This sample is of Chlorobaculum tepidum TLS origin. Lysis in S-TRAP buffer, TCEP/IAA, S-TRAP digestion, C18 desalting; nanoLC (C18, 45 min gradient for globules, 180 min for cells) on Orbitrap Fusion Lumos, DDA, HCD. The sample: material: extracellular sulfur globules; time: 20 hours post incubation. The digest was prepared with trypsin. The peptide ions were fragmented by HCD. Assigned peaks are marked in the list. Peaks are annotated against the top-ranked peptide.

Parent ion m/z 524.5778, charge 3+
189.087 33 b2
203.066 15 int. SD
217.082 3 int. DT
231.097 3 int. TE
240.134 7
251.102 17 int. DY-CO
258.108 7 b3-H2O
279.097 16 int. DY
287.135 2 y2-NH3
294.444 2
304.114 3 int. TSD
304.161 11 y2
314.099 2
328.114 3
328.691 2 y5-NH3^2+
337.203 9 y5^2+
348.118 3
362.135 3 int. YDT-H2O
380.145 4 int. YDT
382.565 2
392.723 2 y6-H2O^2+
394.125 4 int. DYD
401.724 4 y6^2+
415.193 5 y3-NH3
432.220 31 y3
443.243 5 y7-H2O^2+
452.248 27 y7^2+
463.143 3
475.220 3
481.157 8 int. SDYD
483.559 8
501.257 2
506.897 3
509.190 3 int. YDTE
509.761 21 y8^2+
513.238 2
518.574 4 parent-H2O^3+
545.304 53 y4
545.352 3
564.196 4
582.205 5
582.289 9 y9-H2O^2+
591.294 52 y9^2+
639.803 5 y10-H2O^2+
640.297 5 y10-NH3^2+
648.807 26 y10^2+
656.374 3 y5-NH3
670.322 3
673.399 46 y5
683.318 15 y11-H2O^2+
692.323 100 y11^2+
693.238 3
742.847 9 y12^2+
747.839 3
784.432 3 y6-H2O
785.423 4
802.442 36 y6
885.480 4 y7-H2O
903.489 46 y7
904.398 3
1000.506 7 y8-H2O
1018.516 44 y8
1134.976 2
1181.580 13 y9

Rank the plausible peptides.
STSDYDTEKLQER
P(correct): 99%

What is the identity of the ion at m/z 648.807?
You are looking at y10^2+ at m/z 648.807, which corresponds to the last 10 residues (DYDTEKLQER), charge 2+.

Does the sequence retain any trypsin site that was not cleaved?
Uncut after K9; total 1.

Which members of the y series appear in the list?
y2, y3, y4, y5, y6, y7, y8, y9, y10, y11 and y12.